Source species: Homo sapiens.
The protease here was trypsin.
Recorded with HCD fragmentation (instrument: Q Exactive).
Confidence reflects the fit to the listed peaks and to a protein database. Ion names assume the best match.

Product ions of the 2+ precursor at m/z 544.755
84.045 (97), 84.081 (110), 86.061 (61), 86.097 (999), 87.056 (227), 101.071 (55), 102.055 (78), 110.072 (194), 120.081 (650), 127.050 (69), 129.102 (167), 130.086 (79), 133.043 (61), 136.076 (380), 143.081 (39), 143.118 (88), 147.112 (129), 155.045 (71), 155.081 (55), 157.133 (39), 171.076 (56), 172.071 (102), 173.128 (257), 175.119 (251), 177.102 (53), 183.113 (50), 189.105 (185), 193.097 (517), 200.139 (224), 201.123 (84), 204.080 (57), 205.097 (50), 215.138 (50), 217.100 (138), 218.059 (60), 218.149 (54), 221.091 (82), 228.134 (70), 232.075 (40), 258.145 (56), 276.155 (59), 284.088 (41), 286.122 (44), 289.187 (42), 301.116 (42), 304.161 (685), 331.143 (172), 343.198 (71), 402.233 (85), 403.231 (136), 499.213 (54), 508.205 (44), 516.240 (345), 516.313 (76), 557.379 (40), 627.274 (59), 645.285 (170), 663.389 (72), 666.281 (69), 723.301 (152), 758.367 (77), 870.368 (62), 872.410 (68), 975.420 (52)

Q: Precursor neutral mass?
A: 1087.495 Da, i.e. (m/z − 1.00728) × 2.

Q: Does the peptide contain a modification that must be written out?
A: No, none.

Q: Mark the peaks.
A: {"175.119": "y1", "304.161": "y2", "516.240": "y4", "645.285": "y5", "758.367": "y6", "872.410": "y7", "975.420": "y8", "217.100": "b2", "331.143": "b3", "499.213": "y4-NH3", "627.274": "y5-H2O", "189.105": "a2", "84.045": "imm(E-H2O)", "86.097": "imm(L/I)", "87.056": "imm(N)", "102.055": "imm(E)"}

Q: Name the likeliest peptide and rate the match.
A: LCNIEPDER (confident)

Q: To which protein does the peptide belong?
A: Hepatocyte growth factor activator serine protease (HGFAC, Q04756), residues 277 to 285.